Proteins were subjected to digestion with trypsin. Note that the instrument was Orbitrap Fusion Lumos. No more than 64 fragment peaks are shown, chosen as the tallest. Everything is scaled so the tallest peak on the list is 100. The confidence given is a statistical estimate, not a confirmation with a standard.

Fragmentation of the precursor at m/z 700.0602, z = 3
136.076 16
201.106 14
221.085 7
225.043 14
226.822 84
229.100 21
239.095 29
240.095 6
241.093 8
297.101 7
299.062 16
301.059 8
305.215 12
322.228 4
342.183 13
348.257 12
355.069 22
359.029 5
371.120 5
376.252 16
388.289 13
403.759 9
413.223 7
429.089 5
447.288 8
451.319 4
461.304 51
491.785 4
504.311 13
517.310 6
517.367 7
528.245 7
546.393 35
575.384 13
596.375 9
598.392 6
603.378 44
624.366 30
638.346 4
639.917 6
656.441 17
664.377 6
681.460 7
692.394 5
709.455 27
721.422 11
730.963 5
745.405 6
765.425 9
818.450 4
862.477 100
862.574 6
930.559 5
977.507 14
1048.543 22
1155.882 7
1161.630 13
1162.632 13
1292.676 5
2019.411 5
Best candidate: IK(tmtpro)YPMLADPTFQLTR (near certain, 99%)
Modifications: a TMTpro tag on K2
Chemical formula: C91[13C]7H157N21[15N]2O25S
Calculated mass: 2097.1617 Da
Share of listed intensity explained: 36%
Backbone bonds with an ion: 10 of 14
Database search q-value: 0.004
Source protein: Alkyl hydroperoxide reductase C (ahpC, Q6MK92)
Measured neutral mass: 2097.159 Da
Identified fragments:
136.076 16 Y immonium
201.106 14 ?
221.085 7 ?
225.043 14 ?
226.822 84 ?
229.100 21 ?
239.095 29 ?
240.095 6 ?
241.093 8 ?
297.101 7 ?
299.062 16 ?
301.059 8 ?
305.215 12 whole tag
322.228 4 ?
342.183 13 int. PML
348.257 12 ?
355.069 22 ?
359.029 5 ?
371.120 5 ?
376.252 16 ?
388.289 13 ?
403.759 9 b4++
413.223 7 int. PMLA
429.089 5 ?
447.288 8 ?
451.319 4 ?
461.304 51 ?
491.785 4 ?
504.311 13 ?
517.310 6 y4+
517.367 7 ?
528.245 7 int. PMLAD
546.393 35 b2+
575.384 13 ?
596.375 9 ?
598.392 6 ?
603.378 44 ?
624.366 30 ?
638.346 4 ?
639.917 6 ?
656.441 17 ?
664.377 6 y5+
681.460 7 a3+
692.394 5 ?
709.455 27 b3+
721.422 11 ?
730.963 5 ?
745.405 6 ?
765.425 9 y6+
818.450 4 ?
862.477 100 y7+
862.574 6 ?
930.559 5 ?
977.507 14 y8+
1048.543 22 y9+
1155.882 7 ?
1161.630 13 y10+
1162.632 13 y10+ 13C
1292.676 5 y11+
2019.411 5 ?